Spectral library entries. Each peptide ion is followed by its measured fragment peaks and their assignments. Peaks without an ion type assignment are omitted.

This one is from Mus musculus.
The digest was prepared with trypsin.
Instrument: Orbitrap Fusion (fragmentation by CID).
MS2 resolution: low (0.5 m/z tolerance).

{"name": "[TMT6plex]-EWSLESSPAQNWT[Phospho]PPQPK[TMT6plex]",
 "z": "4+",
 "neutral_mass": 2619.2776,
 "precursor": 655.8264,
 "peaks": {"398.4": [68, "y5(2+)"], "473.2": [88, "y2"], "474.3": [19, "y2 13C"], "609.0": [14, "b9(2+)"], "631.8": [100, "p-H3PO4(4+)"], "638.7": [24, "y8(2+)"], "738.5": [98, "y10(2+)"], "856.3": [12, "b5-H2O"], "857.2": [8, "b5-H2O 13C"], "864.9": [26, "y13-H2O(2+) or b13-H3PO4(2+)"], "1048.4": [38, "b7"], "1049.4": [24, "b7 13C"]}}
Confidence: 0.98

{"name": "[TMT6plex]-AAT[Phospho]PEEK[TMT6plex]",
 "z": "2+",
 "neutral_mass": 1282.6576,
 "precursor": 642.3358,
 "peaks": {"376.4": [2, "y1"], "455.3": [52, "b3-H3PO4"], "456.2": [3, "b3-H3PO4 13C"], "505.2": [3, "y2"], "553.4": [4, "b3"], "593.4": [100, "p-H3PO4(2+)"], "633.3": [9, "p-H2O(2+)"], "731.5": [51, "y4"], "732.6": [5, "y4 13C"]}}
Confidence: 0.99